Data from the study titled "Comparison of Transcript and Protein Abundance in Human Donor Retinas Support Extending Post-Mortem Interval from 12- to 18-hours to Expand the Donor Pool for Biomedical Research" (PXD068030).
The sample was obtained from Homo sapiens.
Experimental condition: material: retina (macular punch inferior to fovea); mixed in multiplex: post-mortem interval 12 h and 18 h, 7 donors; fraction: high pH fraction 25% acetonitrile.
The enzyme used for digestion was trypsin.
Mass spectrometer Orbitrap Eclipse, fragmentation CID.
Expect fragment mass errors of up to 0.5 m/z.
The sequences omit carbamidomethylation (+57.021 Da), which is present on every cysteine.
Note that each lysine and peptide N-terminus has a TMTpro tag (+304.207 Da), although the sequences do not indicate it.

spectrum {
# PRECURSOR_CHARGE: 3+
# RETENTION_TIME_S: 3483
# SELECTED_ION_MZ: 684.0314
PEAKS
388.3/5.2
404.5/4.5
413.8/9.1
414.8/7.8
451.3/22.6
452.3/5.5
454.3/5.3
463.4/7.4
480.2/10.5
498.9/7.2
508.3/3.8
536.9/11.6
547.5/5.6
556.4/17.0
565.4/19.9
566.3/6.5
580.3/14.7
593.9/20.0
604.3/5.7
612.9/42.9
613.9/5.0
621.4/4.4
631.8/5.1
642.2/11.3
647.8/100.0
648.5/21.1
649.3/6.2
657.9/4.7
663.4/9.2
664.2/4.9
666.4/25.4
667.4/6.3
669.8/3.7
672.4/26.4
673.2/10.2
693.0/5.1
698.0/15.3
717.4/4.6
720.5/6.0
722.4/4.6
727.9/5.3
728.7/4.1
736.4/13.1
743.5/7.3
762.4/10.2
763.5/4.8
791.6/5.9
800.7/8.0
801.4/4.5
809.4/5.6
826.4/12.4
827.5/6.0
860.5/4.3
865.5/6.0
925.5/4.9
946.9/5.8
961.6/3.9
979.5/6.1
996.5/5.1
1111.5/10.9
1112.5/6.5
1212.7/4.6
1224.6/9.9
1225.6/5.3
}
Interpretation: GIEGTYADLCTNK
Certainty: 99%
Chemical formula: C76[13C]14H146N18[15N]4O29S | Error: +1.3 ppm | Bonds covered: 8 of 12 | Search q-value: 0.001 | Protein's organism: Homo sapiens
Interpreted peaks:
612.9 → b9^2+
666.4 → y3
451.3 → y1
565.4 → y2
556.4 → b8^2+
826.4 → y4
1111.5 → b8
762.4 → b5
1224.6 → b9
413.8 → y4^2+
800.7 → b12^2+
463.4 → b6^2+
743.5 → b11^2+
498.9 → b7^2+
566.3 → y2 isotope
1112.5 → b8 isotope
667.4 → y3 isotope
827.5 → y4 isotope
809.4 → y4-NH3
452.3 → y1 isotope
1225.6 → b9 isotope
693.0 → b10^2+
996.5 → b7
925.5 → b6
763.5 → b5 isotope